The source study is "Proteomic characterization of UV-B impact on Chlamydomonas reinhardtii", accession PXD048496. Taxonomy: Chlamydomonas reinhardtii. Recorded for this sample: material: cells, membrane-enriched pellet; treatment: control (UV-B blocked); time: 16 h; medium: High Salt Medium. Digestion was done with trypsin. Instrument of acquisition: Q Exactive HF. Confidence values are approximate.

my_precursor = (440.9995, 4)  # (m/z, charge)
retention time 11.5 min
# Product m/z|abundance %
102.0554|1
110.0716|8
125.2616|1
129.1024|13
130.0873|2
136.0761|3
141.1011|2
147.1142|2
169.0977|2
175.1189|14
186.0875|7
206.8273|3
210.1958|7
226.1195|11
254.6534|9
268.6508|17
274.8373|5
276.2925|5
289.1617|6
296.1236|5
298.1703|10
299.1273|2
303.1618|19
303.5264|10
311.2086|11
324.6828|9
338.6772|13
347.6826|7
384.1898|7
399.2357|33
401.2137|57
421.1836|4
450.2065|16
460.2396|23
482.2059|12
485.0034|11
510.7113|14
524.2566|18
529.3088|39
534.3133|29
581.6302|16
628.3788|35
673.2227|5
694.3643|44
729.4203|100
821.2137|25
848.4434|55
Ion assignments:
y1 175.1189
y3 401.2137
y4 529.3088
y5 628.3788
y6 729.4203
y10^2 534.3133
b3 399.2357
b4^2 268.6508
b6 694.3643
b6^2 347.6826
b8 848.4434
b9^2 460.2396
y3-NH3 384.1898
b5-H2O^2 303.1618
b6-H2O^2 338.6772
int(AP-CO) 141.1011
int(AP) 169.0977
int(APG) 226.1195
immonium E 102.0554
immonium H 110.0716
Peptide matches:
- RIEHSAPGAITVKPER, 99%
PTMs: none
Theoretical neutral mass: 1759.9693 Da
Explained intensity: 69%
Cleavages seen: 10 of 15
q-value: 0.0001